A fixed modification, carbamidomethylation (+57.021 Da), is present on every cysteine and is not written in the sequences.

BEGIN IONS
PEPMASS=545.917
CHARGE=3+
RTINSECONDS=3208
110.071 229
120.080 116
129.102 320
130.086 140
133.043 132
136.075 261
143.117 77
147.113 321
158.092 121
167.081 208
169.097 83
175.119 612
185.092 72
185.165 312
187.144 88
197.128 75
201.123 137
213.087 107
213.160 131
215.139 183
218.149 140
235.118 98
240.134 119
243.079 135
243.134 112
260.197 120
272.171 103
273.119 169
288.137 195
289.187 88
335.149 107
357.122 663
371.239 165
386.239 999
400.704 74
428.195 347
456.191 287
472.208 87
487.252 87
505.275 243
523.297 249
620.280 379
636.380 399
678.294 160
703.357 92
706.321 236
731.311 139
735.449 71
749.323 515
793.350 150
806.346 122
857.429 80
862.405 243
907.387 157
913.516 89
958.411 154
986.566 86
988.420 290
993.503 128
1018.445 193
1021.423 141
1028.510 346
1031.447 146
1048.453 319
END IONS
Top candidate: VLELCNNSSFHCR
P(correct): 99%
Mods: only the fixed ones
Formula: C67H106N22O22S2
Theoretical neutral mass: 1634.7293 Da
Cleavages seen: 8 of 12
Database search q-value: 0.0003
Measured neutral mass: 1634.729 Da
Order not shown by the fragments: V1-L2, E3-C5, S9-F10
Identified fragments: imm H = 110.07; imm F = 120.08; imm C(cam) = 133.04; y1-NH3 = 158.09; y1 = 175.12; a2 = 185.17; b2 = 213.16; y2 = 335.15; y3 = 472.21; y5 = 706.32; b12 2+ = 731.31; y6 = 793.35; y7 = 907.39; y8 = 1021.42

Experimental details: The protease used was trypsin. Note that the instrument was Orbitrap Fusion Lumos.